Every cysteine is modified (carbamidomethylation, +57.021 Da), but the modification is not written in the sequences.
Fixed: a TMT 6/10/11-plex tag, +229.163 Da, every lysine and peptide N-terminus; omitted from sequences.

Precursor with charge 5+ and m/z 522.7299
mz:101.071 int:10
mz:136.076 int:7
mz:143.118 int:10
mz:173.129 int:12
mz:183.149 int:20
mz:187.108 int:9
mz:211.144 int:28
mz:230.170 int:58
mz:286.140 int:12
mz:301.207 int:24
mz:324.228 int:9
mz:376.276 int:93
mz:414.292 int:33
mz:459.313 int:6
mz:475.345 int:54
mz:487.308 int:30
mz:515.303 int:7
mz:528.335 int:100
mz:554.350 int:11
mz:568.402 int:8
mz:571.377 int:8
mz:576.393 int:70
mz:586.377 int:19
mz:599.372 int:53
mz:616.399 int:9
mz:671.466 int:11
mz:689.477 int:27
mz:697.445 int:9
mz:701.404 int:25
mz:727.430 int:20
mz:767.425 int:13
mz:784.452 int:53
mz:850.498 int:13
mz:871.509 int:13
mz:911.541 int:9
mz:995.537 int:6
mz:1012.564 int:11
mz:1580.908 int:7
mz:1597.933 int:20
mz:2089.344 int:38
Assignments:
376.276 y1 +K
475.345 y2 +V
576.393 y3 +T
689.477 y4 +L
301.207 b1 +A
414.292 b2 +L
528.335 b3 +N
599.372 b4 +A
727.430 b5 +Q
784.452 b6 +G
1012.564 b8 +LD
1597.933 b11 +VEK
671.466 y4-18
767.425 b6-17
995.537 b8-17
1580.908 b11-17
571.377 a4
183.149 PL-28 internal
211.144 PL internal
286.140 GLD internal
324.228 PLI internal
459.313 EK-28 internal
487.308 EK internal
568.402 KPL internal
586.377 VEK internal
697.445 EKPL internal
701.404 DVEK internal
101.071 imm. Q
230.170 tag ion
Putative peptide: ALNAQGLDVEKPLILTVK
Confidence: 0.99
Runners-up: none close
Theoretical neutral mass: 2608.6136 Da
Precursor error: -0.2 ppm
Intensity explained: 86%
Source protein: Desmoglein-3 (DSG3, P32926)
Position in protein: 129-146
Organism: Homo sapiens
Neutral mass: 2608.613 Da

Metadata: The sample comes from Homo sapiens. The proteins had been digested by trypsin. Which instrument? Q Exactive HF-X. Fragment m/z values are singly charged equivalents where a charge could be assigned, and as recorded otherwise.